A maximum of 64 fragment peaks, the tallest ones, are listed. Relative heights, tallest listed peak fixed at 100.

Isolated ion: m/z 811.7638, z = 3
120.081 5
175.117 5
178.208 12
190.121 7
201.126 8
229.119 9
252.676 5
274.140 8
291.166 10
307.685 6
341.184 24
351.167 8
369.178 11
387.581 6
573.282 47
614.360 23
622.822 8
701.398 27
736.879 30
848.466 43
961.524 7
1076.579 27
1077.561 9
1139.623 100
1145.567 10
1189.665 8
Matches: {"DLIHEHTGLEVLDLFSPAVTAR": "high, 90%"}
Modifications: none
Error: -0.2 ppm
Matched intensity: 55%
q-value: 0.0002
Protein: Uncharacterized protein LOC113497382 (LOC113497382, A0A7E5VWK0)
Organism: Trichoplusia ni
Measured neutral mass: 2432.270 Da
Order taken from the database: D1-L2, I3-E10, P17-A21
What each peak is:
120.081 5 immonium F
175.117 5 y1+
178.208 12 none
190.121 7 none
201.126 8 a2+
229.119 9 b2+
252.676 5 none
274.140 8 none
291.166 10 none
307.685 6 y6++
341.184 24 none
351.167 8 none
369.178 11 none
387.581 6 none
573.282 47 b10++
614.360 23 y6+
622.822 8 b11++
701.398 27 y7+
736.879 30 b13++
848.466 43 y8+
961.524 7 none
1076.579 27 y10+
1077.561 9 none
1139.623 100 none
1145.567 10 b10+
1189.665 8 y11+

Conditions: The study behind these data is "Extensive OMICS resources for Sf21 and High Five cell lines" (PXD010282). The study covers Spodoptera frugiperda and Trichoplusia ni. Experimental condition: strain: High Five; material: cells; extract: tryptic peptides, high pH reversed-phase prefractionated; method: MaxQuant Andromeda peak list, HCD FTMS. Protease used: trypsin. Where isotope peaks gave a fragment's charge, it was converted to its singly charged m/z.